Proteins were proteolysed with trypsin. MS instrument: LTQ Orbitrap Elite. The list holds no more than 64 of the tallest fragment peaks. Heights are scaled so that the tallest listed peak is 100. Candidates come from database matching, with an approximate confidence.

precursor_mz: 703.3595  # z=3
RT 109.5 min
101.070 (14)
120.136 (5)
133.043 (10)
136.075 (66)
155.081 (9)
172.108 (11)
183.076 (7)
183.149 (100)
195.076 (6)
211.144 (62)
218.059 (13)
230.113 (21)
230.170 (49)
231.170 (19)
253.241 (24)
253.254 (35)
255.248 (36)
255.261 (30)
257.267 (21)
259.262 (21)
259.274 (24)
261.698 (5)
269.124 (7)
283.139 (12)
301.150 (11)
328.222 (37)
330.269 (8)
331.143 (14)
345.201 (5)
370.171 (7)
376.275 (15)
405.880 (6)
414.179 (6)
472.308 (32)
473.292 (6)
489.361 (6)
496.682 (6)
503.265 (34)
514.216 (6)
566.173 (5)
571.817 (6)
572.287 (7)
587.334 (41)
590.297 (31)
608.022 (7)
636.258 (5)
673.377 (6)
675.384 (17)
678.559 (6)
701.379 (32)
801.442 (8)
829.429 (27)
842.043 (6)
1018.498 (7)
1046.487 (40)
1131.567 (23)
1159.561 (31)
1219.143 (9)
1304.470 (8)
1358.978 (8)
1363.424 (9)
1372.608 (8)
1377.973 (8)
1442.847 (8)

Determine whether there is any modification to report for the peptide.
Yes. What should be reported: a TMT 6/10/11-plex tag on K2 and carbamidomethylation on C6.

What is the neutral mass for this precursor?
2107.057 Da, obtained as 3 × (m/z − 1.00728).

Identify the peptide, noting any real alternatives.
{"NK[+229.1629]DNQC[+57.0215]GIATQASYPLV": "99%"}

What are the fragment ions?
101.070 -> imm(Q) | 133.043 -> imm(C(cam)) | 136.075 -> imm(Y) | 230.170 -> cleaved tag | 231.170 -> y2 | 283.139 -> int ATQ-H2O | 301.150 -> int ATQ | 328.222 -> y3 | 331.143 -> int C[+57.0215]GI | 472.308 -> b2 | 587.334 -> b3 | 701.379 -> b4 | 801.442 -> a5 | 829.429 -> b5 | 1018.498 -> a7 | 1046.487 -> b7 | 1159.561 -> b8

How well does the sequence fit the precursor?
The mass error is -0.2 ppm, as the calculated m/z is 703.3596.